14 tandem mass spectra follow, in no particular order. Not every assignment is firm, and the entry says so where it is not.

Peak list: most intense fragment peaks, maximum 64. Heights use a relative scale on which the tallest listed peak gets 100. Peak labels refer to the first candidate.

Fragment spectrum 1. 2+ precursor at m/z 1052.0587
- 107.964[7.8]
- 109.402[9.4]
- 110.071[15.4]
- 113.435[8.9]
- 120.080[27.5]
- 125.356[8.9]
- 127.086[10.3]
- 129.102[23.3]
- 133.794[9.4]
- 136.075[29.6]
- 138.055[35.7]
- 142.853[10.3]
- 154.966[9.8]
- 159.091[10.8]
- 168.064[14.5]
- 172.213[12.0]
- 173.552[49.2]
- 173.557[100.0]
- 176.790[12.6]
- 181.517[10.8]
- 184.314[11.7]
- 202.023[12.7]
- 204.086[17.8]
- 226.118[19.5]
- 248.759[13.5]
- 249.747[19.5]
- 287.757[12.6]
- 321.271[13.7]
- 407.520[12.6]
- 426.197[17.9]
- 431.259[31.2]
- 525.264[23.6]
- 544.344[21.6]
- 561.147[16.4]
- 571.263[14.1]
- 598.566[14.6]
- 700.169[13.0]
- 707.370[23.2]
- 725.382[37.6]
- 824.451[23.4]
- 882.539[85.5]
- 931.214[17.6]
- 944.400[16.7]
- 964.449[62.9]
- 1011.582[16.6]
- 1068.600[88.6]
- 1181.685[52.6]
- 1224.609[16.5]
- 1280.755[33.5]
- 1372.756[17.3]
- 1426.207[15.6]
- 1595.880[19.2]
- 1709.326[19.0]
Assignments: none
ID: unassigned
Observed mass: 2102.103 Da

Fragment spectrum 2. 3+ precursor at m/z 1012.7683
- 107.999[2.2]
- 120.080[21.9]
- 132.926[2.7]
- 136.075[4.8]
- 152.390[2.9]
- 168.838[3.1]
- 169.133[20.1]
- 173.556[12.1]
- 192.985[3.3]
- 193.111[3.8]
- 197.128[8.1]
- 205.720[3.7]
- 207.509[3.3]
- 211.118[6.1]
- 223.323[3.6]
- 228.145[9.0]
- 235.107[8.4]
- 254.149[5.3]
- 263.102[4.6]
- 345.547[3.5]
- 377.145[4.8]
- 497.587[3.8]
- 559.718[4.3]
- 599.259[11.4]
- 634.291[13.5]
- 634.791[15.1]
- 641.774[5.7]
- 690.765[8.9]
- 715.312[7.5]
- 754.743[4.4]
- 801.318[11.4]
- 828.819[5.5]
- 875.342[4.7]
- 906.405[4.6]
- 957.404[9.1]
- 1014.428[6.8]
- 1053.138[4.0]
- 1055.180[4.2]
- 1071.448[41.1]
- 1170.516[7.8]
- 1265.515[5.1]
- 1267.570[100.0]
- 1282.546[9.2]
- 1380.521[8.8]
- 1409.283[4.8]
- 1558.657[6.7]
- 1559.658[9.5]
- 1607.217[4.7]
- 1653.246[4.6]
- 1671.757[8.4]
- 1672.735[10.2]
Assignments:
599.26  y4
801.32  y6
957.40  y8
1014.43  y9
1071.45  y10
1170.52  y11
1267.57  y12
634.29  y12 2+
228.15  b2
875.34  b7
559.72  b9 2+
1380.52  b11
690.77  b11 2+
828.82  b13 2+
211.12  b2-NH3
906.41  b8-H3PO4
1282.55  b11-H3PO4
641.77  b11-H3PO4 2+
715.31  b12-H3PO4 2+
1558.66  b13-H3PO4
169.13  internal-PV-CO
197.13  internal-PV
235.11  internal-FD-CO
254.15  internal-PVG
263.10  internal-FD
377.15  internal-NFD
120.08  Imm-F
136.08  Imm-Y
634.79  y12 2+ iso1
1559.66  b13-H3PO4 iso1
ID: ARPYS[Phospho]GYENFDFEIPVGGGVSDC[Carbamidomethyl]YTR - 99%
Theoretical neutral mass: 3035.2797 Da
Observed mass: 3035.283 Da
Residues the ladder does not order: A1-R2, P3-Y7, E8-N9, F10-D11, F12-E13, G19-V20, S21-D22, C23-R26

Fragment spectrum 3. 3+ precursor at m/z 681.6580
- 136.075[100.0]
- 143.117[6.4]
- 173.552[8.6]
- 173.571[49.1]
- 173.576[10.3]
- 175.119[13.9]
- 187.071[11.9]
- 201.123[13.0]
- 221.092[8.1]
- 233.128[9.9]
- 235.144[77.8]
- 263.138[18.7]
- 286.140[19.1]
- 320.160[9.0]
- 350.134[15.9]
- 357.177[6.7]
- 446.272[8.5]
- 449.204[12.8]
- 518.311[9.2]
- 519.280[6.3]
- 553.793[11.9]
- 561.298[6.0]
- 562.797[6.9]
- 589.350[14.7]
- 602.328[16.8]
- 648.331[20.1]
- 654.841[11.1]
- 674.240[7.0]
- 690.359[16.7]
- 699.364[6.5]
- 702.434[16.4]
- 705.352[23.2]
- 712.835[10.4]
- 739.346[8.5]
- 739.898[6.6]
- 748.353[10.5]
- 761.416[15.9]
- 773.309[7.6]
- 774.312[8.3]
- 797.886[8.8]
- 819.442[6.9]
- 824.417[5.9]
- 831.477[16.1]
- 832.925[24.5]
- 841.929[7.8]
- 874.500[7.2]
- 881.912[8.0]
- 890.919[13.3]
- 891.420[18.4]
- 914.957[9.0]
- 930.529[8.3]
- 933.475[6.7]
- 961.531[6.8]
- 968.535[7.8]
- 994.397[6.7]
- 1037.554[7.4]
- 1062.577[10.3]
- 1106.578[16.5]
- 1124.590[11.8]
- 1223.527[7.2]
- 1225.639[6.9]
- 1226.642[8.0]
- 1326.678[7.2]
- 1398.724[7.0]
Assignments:
175.12  y1
518.31  y4
589.35  y5
702.43  y6
831.48  y7
968.54  y8
712.84  y12 2+
748.35  y13 2+
797.89  y14 2+
890.92  y16 2+
263.14  b2
320.16  b3
449.20  b4
1037.55  y9-H3PO4
519.28  y9-H3PO4 2+
1124.59  y10-H3PO4
562.80  y10-H3PO4 2+
1225.64  y11-H3PO4
1326.68  y12-H3PO4
699.36  y13-H3PO4 2+
739.35  y13-H2O 2+
841.93  y16-H3PO4 2+
881.91  y16-H2O 2+
235.14  a2
187.07  internal-GE
221.09  internal-YG
286.14  internal-GEV
350.13  internal-YGE
357.18  internal-GEVA
136.08  Imm-Y
891.42  y16 2+ iso1
1226.64  y11-H3PO4 iso1
ID: VYGEVATTSS[Phospho]HELAMIVR - 95%
Theoretical neutral mass: 2041.9544 Da
Observed mass: 2041.952 Da
Residues the ladder does not order: V1-Y2, T7-S10, M15-V17

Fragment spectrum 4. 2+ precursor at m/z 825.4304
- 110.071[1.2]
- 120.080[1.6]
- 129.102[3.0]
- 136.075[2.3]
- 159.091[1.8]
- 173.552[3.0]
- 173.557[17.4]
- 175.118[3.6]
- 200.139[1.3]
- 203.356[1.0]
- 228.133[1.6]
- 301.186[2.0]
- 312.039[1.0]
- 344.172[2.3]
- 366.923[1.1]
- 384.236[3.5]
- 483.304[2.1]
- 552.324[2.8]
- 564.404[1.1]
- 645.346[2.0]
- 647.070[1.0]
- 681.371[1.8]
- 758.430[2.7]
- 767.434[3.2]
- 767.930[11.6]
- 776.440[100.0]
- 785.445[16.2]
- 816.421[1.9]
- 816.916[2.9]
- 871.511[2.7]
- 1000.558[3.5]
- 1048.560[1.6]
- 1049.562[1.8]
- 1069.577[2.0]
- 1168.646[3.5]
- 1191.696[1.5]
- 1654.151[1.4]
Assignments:
175.12  y1
645.35  y5
758.43  y6
871.51  y7
1000.56  y8
228.13  b2
384.24  b3
483.30  b4
344.17  y2-NH3
1069.58  y9-H3PO4
1168.65  y10-H3PO4
552.32  b5-H3PO4
681.37  b6-H3PO4
200.14  a2
776.44  precursor-H3PO4 2+
816.42  precursor-H2O 2+
816.92  precursor-NH3 2+
159.09  Imm-W
ID: NLRVS[Phospho]EIIGQVWR - 99%
Theoretical neutral mass: 1648.8450 Da
Observed mass: 1648.846 Da
Residues the ladder does not order: N1-L2, G9-W12

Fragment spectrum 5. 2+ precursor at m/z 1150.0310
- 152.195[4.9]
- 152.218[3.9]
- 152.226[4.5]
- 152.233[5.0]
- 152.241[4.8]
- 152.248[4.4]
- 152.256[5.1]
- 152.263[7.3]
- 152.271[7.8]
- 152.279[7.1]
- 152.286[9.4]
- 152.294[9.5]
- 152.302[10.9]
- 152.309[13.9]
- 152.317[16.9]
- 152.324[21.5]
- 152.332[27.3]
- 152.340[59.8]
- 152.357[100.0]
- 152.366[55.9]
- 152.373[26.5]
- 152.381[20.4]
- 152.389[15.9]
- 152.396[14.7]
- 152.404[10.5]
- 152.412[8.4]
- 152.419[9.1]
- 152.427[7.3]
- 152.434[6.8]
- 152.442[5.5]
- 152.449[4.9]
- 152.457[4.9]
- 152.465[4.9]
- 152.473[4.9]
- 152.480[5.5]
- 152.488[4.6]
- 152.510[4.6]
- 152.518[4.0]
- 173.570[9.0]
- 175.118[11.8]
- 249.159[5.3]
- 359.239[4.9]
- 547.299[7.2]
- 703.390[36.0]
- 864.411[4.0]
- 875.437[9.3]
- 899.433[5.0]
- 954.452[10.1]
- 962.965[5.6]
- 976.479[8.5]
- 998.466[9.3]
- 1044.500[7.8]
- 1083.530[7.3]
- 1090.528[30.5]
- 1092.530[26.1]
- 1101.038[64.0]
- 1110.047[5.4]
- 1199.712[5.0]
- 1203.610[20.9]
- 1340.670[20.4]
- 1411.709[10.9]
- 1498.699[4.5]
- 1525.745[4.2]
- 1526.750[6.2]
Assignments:
175.12  y1
359.24  y3
547.30  y5
703.39  y7
875.44  y9
976.48  y10
1090.53  y11
1203.61  y12
1340.67  y13
1411.71  y14
1525.75  y15
962.97  y19-H3PO4 2+
1044.50  y20-H3PO4 2+
998.47  b9-H3PO4
1498.70  b14-H3PO4
249.16  a2
1101.04  precursor-H3PO4 2+
1526.75  y15 iso1
ID: IYQS[Phospho]TTNAHINTGDGVGMAIR - 70%; IYQST[Phospho]TNAHINTGDGVGMAIR - 15%; IYQSTT[Phospho]NAHINTGDGVGMAIR - 15%
These differ only in where the modification sits.
Observed mass: 2298.047 Da

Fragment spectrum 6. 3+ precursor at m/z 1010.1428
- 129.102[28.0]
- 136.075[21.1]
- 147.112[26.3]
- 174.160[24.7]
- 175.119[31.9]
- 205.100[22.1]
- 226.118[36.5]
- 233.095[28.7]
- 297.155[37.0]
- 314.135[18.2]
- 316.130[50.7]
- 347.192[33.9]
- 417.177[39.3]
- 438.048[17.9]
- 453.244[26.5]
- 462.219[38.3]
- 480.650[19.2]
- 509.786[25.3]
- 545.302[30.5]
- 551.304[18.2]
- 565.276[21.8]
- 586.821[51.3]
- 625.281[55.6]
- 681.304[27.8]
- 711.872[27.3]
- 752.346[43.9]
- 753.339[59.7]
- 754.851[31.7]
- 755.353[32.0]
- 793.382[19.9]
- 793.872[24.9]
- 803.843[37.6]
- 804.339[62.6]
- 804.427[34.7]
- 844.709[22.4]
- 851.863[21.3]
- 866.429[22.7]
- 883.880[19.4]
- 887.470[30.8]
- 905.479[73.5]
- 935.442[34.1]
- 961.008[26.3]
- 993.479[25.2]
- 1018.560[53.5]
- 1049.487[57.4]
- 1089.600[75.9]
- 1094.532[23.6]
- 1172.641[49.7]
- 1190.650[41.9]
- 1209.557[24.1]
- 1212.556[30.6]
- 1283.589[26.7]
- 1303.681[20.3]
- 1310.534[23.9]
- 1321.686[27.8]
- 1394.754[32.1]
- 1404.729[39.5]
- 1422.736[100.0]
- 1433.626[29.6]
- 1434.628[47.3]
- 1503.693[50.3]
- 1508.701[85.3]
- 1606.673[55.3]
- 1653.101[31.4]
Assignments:
147.11  y1
347.19  y3
462.22  y4
625.28  y5
753.34  y6
866.43  y7
1310.53  y10
1606.67  y13
803.84  y13 2+
226.12  b3
804.43  b8
905.48  b9
453.24  b9 2+
1018.56  b10
509.79  b10 2+
1089.60  b11
545.30  b11 2+
1190.65  b12
1321.69  b13
1422.74  b14
711.87  b14 2+
129.10  y1-H2O
935.44  y8-H3PO4
1049.49  y9-H3PO4
1212.56  y10-H3PO4
1283.59  y11-H3PO4
1508.70  y13-H3PO4
754.85  y13-H3PO4 2+
887.47  b9-H2O
1172.64  b12-H2O
586.82  b12-H2O 2+
1303.68  b13-H2O
1404.73  b14-H2O
1394.75  a14
205.10  internal-TM-CO
233.10  internal-TM
297.16  internal-PQA
314.14  internal-PDT
136.08  Imm-Y
755.35  y13-H3PO4 2+ iso1
804.34  y13 2+ iso1
ID: GAPRPLPDTLATMTPQAYNS[Phospho]IQYDAEK - 99%
Theoretical neutral mass: 3027.4049 Da
Observed mass: 3027.407 Da
Residues the ladder does not order: G1-P3, R4-D8, P15-A17, Y18-S20, A25-E26

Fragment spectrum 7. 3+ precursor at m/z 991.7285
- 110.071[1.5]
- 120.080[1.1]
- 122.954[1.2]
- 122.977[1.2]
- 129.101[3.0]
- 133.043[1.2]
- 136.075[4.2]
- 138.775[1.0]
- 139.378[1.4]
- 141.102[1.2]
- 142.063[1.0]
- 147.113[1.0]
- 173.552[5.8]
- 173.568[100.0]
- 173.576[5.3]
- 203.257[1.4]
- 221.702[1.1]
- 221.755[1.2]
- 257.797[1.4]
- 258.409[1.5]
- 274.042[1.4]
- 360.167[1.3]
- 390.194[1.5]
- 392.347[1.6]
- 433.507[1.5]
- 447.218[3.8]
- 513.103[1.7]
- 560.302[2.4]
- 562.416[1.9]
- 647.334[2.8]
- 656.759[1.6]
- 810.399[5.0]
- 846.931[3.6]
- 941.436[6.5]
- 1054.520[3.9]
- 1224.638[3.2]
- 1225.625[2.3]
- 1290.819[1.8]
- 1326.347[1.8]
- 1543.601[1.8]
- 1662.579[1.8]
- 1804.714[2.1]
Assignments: none
ID: unidentified
Observed mass: 2972.164 Da

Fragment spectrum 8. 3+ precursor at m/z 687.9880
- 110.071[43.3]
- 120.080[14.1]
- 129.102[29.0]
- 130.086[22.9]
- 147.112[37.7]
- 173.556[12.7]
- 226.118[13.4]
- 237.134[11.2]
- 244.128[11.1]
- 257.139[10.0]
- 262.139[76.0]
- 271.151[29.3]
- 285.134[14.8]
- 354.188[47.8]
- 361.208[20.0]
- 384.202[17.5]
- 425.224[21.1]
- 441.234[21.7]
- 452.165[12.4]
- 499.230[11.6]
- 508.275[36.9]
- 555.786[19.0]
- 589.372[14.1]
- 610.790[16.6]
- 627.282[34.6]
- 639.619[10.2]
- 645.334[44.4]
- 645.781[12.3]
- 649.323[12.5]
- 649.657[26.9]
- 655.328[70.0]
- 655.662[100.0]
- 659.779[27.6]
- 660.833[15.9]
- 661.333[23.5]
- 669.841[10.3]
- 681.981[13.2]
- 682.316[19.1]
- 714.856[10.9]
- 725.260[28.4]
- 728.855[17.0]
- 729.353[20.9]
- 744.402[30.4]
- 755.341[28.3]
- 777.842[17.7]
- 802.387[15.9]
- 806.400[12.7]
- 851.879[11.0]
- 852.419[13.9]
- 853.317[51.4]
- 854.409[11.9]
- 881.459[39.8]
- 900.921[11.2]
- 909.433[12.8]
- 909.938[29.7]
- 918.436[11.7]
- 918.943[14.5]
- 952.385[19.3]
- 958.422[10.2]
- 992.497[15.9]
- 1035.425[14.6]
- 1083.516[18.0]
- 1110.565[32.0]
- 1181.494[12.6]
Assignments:
147.11  y1
262.14  y2
361.21  y3
508.28  y4
645.33  y5
744.40  y6
881.46  y7
441.23  y7 2+
1110.57  y9
555.79  y9 2+
271.15  b2
452.17  b3
725.26  b6
853.32  b7
952.39  b8
1181.49  b10
659.78  b11 2+
777.84  b13 2+
958.42  b16 2+
129.10  y1-H2O
130.09  y1-NH3
244.13  y2-H2O
992.50  y8-NH3
660.83  y11-NH3 2+
354.19  b3-H3PO4
425.22  b4-H3PO4
627.28  b6-H3PO4
755.34  b7-H3PO4
854.41  b8-H3PO4
1035.43  b9-H2O
1083.52  b10-H3PO4
610.79  b11-H3PO4 2+
728.86  b13-H3PO4 2+
802.39  b14-H3PO4 2+
909.43  b16-H3PO4 2+
655.33  precursor-H3PO4 3+
681.98  precursor-H2O 3+
682.32  precursor-NH3 3+
237.13  internal-HV
257.14  internal-HF-CO
285.13  internal-HF
384.20  internal-VHF
499.23  internal-HFVD
110.07  Imm-H
120.08  Imm-F
655.66  precursor-H3PO4 3+ iso1
661.33  y11-NH3 2+ iso1
729.35  b13-H3PO4 2+ iso1
ID: RNT[Phospho]ASDQVTQHVHFVDK - 90%; RNTAS[Phospho]DQVTQHVHFVDK - 10%
These differ only in where the modification sits.
Theoretical neutral mass: 2060.9429 Da
Observed mass: 2060.942 Da
Residues the ladder does not order: R1-N2, A4-D6, T9-Q10

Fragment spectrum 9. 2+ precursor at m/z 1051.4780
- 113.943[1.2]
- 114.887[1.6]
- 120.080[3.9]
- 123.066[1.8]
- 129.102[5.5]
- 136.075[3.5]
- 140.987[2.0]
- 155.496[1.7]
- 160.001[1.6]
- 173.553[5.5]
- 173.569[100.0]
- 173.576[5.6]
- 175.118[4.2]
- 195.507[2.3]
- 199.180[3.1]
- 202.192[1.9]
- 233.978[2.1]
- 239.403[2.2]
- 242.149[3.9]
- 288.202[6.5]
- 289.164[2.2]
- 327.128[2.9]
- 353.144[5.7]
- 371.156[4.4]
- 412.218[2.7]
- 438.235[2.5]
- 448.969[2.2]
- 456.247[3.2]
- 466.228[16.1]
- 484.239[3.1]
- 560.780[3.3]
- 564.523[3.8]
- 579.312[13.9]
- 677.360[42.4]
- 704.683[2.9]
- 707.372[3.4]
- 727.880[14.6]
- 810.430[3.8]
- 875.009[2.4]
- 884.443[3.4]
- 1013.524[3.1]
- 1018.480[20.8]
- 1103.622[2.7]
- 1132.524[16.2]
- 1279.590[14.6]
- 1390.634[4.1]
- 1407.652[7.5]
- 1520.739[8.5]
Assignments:
175.12  y1
288.20  y2
677.36  y5
1018.48  y8
1132.52  y9
1279.59  y10
1407.65  y11
1520.74  y12
1390.63  y11-NH3
371.16  b4-H3PO4
484.24  b5-H3PO4
120.08  Imm-F
136.08  Imm-Y
ID: TS[Phospho]EALLQFNPEDPYEIR - 70%; T[Phospho]SEALLQFNPEDPYEIR - 30%
These differ only in where the modification sits.
Observed mass: 2100.941 Da

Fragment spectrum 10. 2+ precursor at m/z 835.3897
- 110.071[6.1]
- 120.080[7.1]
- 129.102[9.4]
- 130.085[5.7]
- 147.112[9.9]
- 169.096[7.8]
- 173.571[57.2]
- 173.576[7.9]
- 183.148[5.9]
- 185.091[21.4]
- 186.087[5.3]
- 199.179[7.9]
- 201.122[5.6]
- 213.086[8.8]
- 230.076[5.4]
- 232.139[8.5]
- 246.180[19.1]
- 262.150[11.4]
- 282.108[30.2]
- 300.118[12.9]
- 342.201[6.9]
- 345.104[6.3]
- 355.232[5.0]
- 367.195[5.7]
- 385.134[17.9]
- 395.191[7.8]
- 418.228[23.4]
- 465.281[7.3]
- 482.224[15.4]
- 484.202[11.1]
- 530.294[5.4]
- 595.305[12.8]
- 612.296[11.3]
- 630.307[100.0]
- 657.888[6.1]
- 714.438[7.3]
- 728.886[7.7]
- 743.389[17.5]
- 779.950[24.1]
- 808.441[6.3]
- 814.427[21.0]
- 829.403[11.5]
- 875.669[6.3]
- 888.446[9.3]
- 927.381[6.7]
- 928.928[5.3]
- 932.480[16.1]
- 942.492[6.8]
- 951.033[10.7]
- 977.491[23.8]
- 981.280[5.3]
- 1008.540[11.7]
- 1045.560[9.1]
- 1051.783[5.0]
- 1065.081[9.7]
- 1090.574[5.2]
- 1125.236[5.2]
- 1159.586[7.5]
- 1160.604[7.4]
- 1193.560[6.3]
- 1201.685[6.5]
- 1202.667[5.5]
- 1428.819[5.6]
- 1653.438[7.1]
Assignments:
147.11  y1
246.18  y2
418.23  y4
630.31  y6
743.39  y7
814.43  y8
977.49  y9
1090.57  y10
213.09  b2
300.12  b3
927.38  b8
129.10  y1-H2O
130.09  y1-NH3
612.30  y6-H2O
1159.59  y11-H3PO4
728.89  y14-H3PO4 2+
282.11  b3-H2O
395.19  b4-H2O
482.22  b5-H3PO4
595.31  b6-H3PO4
829.40  b8-H3PO4
942.49  b9-H3PO4
185.09  a2
201.12  internal-SL
385.13  internal-PDGD
484.20  internal-PDGDV
1160.60  y11-H3PO4 iso1
ID: DPSLS[Phospho]LYAIPDGDVK - 95%
Theoretical neutral mass: 1668.7648 Da
Observed mass: 1668.765 Da
Residues the ladder does not order: D1-P2, L4-S5, P10-D11, G12-D13

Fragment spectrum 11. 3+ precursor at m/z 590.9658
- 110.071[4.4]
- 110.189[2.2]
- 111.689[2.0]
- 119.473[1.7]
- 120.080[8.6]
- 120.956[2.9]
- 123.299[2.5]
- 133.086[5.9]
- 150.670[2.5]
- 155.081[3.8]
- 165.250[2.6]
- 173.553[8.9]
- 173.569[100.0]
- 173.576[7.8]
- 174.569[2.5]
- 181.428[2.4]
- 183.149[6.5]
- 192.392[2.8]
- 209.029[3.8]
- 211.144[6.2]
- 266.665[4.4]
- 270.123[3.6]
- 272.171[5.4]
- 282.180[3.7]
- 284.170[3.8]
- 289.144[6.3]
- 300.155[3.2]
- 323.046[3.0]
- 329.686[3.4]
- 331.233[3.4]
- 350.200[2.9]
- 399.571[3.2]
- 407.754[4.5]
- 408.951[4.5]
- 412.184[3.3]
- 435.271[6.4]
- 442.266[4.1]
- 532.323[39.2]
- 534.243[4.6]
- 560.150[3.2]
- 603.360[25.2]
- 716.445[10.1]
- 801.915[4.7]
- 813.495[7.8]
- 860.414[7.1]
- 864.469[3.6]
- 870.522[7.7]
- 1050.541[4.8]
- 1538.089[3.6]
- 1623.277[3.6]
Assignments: none
ID: unknown
Observed mass: 1769.876 Da

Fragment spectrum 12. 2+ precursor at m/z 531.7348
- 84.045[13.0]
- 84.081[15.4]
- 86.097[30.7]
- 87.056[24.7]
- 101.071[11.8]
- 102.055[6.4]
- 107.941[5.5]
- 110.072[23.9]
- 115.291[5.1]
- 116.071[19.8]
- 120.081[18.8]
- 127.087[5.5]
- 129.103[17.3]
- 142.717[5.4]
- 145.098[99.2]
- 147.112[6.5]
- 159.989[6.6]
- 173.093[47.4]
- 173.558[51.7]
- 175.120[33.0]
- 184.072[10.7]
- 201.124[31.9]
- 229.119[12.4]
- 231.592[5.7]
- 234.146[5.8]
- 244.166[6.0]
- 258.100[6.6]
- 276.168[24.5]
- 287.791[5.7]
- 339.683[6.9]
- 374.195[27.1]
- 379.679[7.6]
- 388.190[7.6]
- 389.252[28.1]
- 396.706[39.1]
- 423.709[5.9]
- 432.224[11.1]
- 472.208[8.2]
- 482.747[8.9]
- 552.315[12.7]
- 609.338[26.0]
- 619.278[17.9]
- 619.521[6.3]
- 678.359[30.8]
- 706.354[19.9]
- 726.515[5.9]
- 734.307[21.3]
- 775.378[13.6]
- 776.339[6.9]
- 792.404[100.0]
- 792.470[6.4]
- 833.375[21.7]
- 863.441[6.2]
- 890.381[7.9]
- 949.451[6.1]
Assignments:
175.12  y1
276.17  y2
389.25  y3
552.32  y4
609.34  y5
776.34  y6
890.38  y7
173.09  b2
678.36  y6-H3PO4
339.68  y6-H3PO4 2+
792.40  y7-H3PO4
396.71  y7-H3PO4 2+
863.44  y8-H3PO4
432.22  y8-H3PO4 2+
472.21  y8-H2O 2+
145.10  a2
482.75  precursor-H3PO4 2+
86.10  Imm-L/I
87.06  Imm-N
ID: TANS[Phospho]GYLTR - 99%
Theoretical neutral mass: 1061.4543 Da
Observed mass: 1061.455 Da
Residues the ladder does not order: T1-A2

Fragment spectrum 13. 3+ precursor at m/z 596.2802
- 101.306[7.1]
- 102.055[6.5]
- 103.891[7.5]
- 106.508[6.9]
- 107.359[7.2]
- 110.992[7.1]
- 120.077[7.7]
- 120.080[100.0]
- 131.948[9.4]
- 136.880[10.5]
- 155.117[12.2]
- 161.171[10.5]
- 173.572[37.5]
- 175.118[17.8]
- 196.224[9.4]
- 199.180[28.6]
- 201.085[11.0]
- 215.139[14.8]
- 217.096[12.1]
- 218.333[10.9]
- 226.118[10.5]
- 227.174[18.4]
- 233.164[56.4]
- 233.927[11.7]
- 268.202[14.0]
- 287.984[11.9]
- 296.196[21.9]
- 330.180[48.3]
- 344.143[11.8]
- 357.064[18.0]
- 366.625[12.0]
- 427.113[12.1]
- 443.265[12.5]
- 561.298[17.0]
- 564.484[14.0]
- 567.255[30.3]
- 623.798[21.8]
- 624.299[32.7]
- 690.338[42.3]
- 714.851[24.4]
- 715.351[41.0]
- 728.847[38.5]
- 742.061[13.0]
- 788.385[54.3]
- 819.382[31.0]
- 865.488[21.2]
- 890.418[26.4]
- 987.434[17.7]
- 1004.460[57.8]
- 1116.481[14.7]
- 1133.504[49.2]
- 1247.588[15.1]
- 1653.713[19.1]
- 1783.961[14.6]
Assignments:
175.12  y1
561.30  y4
690.34  y5
819.38  y6
890.42  y7
1004.46  y8
1133.50  y9
567.26  y9 2+
623.80  y10 2+
987.43  y8-NH3
1116.48  y9-NH3
714.85  y12-H3PO4 2+
788.39  y13-H3PO4 2+
330.18  b3-H3PO4
443.27  b4-H3PO4
233.16  a2
199.18  internal-LL-CO
201.09  internal-AE
227.17  internal-LL
102.06  Imm-E
120.08  Imm-F
624.30  y10 2+ iso1
715.35  y12-H3PO4 2+ iso1
ID: IFS[Phospho]LLENAEEEKER - 99%
Theoretical neutral mass: 1785.8186 Da
Observed mass: 1785.819 Da
Residues the ladder does not order: I1-L4, E11-E13

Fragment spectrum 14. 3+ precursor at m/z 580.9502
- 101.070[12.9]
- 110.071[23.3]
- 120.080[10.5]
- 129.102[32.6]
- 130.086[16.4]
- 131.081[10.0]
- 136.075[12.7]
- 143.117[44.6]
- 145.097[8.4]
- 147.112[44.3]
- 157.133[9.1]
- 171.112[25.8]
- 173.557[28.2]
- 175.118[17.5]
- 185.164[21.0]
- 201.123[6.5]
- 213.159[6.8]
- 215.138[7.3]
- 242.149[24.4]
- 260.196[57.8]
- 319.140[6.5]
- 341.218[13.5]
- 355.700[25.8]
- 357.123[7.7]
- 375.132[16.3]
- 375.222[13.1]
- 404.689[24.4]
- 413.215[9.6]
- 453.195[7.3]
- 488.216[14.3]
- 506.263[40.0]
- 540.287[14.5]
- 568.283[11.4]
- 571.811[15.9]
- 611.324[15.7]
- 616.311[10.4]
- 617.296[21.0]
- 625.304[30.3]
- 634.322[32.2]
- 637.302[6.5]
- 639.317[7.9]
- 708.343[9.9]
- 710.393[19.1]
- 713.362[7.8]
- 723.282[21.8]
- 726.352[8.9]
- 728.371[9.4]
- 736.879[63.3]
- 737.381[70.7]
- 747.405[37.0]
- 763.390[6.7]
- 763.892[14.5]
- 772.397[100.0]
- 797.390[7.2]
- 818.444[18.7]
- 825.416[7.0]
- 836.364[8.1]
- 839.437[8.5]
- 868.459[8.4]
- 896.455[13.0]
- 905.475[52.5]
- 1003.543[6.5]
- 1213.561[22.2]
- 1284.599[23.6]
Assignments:
147.11  y1
260.20  y2
375.22  y3
506.26  y4
634.32  y5
747.41  y6
818.44  y7
905.48  y8
171.11  b2
723.28  b7
836.36  b8
129.10  y1-H2O
130.09  y1-NH3
616.31  y5-H2O
617.30  y5-NH3
736.88  y14-H3PO4 2+
772.40  y15-H3PO4 2+
568.28  b6-H3PO4
625.30  b7-H3PO4
825.42  b9-H3PO4
413.22  b9-H3PO4 2+
453.20  b9-H2O 2+
896.46  b10-H3PO4
143.12  a2
201.12  internal-IS
242.15  internal-LQ
375.13  internal-QMD
488.22  internal-LQMD
101.07  Imm-Q
737.38  y14-H3PO4 2+ iso1
ID: VAGS[Phospho]RDGISALQMDIK - 99%
Theoretical neutral mass: 1739.8277 Da
Observed mass: 1739.829 Da
Residues the ladder does not order: V1-A2, G3-G7

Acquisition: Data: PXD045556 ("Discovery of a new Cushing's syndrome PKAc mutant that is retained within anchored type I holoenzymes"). The study covers Escherichia coli and Homo sapiens.